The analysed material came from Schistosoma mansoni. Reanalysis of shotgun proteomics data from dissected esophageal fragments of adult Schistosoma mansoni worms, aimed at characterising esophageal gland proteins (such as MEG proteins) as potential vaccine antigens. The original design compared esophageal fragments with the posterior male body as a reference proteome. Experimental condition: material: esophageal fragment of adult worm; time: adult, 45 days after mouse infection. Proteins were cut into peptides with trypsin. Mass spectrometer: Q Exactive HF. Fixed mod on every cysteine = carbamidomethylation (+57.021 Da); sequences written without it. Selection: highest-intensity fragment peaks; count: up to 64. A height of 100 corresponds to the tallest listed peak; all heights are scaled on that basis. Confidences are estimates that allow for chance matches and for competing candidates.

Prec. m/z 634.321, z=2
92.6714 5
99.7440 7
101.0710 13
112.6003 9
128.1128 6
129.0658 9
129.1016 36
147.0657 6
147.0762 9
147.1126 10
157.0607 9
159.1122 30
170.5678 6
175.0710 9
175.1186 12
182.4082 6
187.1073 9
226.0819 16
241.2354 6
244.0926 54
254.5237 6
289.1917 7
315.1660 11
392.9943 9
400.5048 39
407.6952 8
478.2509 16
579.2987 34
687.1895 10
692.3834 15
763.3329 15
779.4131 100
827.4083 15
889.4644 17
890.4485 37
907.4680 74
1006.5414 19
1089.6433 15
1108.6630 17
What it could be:
1) SSSVQSITTTEK - 99%
PTMs: none | Chemical formula: C51H90N14O23 | Calculated monoisotopic mass: 1266.6303 Da | Matched intensity: 69% | Backbone bonds with an ion: 8 of 11 | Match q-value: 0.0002 | Organism: Schistosoma mansoni | Precursor neutral mass: 1266.627 Da | Order not shown by the fragments: T9-E11
Matched peaks:
92.6714 5 none
99.7440 7 none
101.0710 13 imm(Q)
112.6003 9 none
128.1128 6 none
129.0658 9 none
129.1016 36 y1-H2O
147.0657 6 none
147.0762 9 a2
147.1126 10 y1
157.0607 9 b2-H2O
159.1122 30 internal-SV-CO
170.5678 6 none
175.0710 9 b2
175.1186 12 none
182.4082 6 none
187.1073 9 internal-SV
226.0819 16 none
241.2354 6 none
244.0926 54 b3-H2O
254.5237 6 none
289.1917 7 none
315.1660 11 internal-SVQ
392.9943 9 none
400.5048 39 none
407.6952 8 none
478.2509 16 y4
579.2987 34 y5
687.1895 10 none
692.3834 15 y6
763.3329 15 none
779.4131 100 y7
827.4083 15 none
889.4644 17 y8-H2O
890.4485 37 y8-NH3
907.4680 74 y8
1006.5414 19 y9
1089.6433 15 none
1108.6630 17 none